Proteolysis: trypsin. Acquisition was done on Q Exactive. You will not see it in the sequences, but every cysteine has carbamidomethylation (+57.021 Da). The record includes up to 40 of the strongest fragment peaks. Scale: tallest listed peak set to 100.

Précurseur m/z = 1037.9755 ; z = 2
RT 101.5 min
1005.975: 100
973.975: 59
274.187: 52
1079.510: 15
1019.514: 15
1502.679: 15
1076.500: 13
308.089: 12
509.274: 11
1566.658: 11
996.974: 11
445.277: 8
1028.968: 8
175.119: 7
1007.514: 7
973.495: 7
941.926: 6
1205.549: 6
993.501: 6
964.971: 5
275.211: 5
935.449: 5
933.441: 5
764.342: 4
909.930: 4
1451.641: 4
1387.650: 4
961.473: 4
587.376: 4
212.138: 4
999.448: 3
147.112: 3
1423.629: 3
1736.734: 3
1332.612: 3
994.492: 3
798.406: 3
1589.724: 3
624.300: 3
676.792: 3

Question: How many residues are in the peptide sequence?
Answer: Length: 17 residues.

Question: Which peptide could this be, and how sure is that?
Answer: LAEQAERYDEM[Oxidation]VDSM[Oxidation]KK 0.99

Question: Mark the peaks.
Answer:
y1: 147.11
y4-64: 445.28
y4: 509.27
y5: 624.30
b11^2: 676.79
b7: 798.41
y8-64: 935.45
b8: 961.47
y8: 999.45
parent-64^2: 1005.98
parent-18^2: 1028.97
b9: 1076.50
b10: 1205.55
b12-64: 1387.65
b12: 1451.64
b13-64: 1502.68
b13: 1566.66
b15-64: 1736.73